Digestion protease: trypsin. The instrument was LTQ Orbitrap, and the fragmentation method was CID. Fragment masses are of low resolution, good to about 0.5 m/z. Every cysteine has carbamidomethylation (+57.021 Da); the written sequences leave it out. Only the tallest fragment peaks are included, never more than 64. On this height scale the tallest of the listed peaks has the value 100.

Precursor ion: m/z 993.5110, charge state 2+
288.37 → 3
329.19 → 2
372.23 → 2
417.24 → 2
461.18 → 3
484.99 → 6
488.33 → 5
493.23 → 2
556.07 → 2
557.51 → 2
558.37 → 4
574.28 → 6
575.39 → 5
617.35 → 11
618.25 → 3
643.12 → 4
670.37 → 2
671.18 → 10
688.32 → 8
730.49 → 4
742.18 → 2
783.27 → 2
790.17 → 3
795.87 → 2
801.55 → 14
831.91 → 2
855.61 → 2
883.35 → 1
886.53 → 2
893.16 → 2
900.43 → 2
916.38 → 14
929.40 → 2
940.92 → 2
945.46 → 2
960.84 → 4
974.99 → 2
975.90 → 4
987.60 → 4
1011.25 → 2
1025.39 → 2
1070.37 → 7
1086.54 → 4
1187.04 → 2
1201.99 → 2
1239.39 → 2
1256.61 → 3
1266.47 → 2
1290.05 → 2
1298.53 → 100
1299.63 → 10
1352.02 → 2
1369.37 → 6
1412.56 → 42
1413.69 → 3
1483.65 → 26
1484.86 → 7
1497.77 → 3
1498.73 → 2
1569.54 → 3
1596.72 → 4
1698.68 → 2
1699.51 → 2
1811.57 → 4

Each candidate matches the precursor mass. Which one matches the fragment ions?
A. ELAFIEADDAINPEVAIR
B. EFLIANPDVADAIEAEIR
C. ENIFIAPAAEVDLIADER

Answer B: EFLIANPDVADAIEAEIR.

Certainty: 0.99
Fragment annotation: 288.37 (y2), 417.24 (y3), 488.33 (y4), 617.35 (y5), 730.49 (y6), 801.55 (y7), 916.38 (y8), 987.60 (y9), 1086.54 (y10), 1298.53 (y12), 1412.56 (y13), 1483.65 (y14), 1596.72 (y15), 855.61 (y16^2), 574.28 (b5), 688.32 (b6), 900.43 (b8), 1070.37 (b10), 1256.61 (b12), 1569.54 (b15), 1698.68 (b16), 556.07 (b5-H2O), 670.37 (b6-H2O), 671.18 (b6-NH3), 883.35 (b8-NH3), 618.25 (y5+i), 1299.63 (y12+i), 1413.69 (y13+i), 1699.51 (b16+i)